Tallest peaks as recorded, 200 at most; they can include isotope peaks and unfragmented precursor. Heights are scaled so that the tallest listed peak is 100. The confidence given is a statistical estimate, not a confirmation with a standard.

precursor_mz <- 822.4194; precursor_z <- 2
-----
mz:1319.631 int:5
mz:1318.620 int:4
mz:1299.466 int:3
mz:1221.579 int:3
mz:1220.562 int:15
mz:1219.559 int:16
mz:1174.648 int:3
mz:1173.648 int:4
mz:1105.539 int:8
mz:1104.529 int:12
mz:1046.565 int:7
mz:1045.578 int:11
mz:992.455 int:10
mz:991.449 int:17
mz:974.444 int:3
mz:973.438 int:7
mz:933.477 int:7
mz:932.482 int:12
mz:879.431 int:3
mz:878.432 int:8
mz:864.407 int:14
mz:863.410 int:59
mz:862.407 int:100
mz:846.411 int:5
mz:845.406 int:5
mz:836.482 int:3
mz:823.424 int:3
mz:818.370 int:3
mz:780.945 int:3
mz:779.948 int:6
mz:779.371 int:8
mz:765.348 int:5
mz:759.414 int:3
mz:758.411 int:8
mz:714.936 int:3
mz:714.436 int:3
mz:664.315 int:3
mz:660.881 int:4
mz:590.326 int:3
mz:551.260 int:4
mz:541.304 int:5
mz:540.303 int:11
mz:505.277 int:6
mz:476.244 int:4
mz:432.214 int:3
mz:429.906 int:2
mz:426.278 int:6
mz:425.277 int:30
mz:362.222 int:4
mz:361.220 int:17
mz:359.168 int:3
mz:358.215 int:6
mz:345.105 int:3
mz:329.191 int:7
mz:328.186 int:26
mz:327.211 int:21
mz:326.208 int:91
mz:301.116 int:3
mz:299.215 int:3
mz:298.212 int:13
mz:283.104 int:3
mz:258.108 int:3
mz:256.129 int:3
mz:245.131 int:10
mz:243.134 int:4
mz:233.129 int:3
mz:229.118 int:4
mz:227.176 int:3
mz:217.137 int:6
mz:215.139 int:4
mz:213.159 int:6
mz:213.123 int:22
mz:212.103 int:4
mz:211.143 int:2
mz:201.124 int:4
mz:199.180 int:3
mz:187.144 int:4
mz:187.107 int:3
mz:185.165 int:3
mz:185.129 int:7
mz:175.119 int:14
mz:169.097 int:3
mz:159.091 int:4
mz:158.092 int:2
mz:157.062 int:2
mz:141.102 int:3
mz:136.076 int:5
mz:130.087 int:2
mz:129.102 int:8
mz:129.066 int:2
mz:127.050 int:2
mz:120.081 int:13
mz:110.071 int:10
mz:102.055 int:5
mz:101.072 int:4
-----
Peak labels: 102.055 [Imm-E], 158.092 [y1-NH3], 169.097 [internal SV-H2O], 175.119 [y1], 185.129 [a2], 185.165 [internal LV-CO], 187.107 [internal SV], 199.180 [internal IL-CO], 201.124 [internal DL-CO], 213.123 [b2], 213.159 [internal LV], 215.139 [internal LE-CO], 227.176 [internal IL], 229.118 [internal DL], 243.134 [internal LE], 256.129 [internal PGT], 298.212 [a3], 299.215 [a3+i], 326.208 [b3], 327.211 [b3+i], 328.186 [internal LVD], 329.191 [internal LVD+i], 361.220 [y3], 362.222 [y3+i], 425.277 [b4], 426.278 [b4+i], 476.244 [y4], 540.303 [b5], 541.304 [b5+i], 765.348 [y7], 862.407 [y8], 863.410 [y8+i], 864.407 [y8+2i], 973.438 [y9-H2O], 974.444 [y9-H2O+i], 991.449 [y9], 992.455 [y9+i], 1104.529 [y10], 1105.539 [y10+i], 1219.559 [y11], 1220.562 [y11+i], 1318.620 [y12], 1319.631 [y12+i]
Possible sequences:
  [Formyl]-AILVDLEPGTMDSVR, 90%
Molecular formula: C70H118N18O25S; Precursor mass error: +0.4 ppm; Intensity explained: 71%; Bond coverage: 10 of 14

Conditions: Species listed for the study: Mus musculus and Rattus norvegicus. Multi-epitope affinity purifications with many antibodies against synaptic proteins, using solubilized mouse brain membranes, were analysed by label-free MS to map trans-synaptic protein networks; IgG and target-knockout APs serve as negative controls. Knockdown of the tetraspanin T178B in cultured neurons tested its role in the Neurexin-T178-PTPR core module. Experimental condition: genotype: T178B knockdown (shRNA); treatment: affinity purification with anti-PTPRS; method: Q Exactive HF-X, HCD top25. Proteins were digested with trypsin.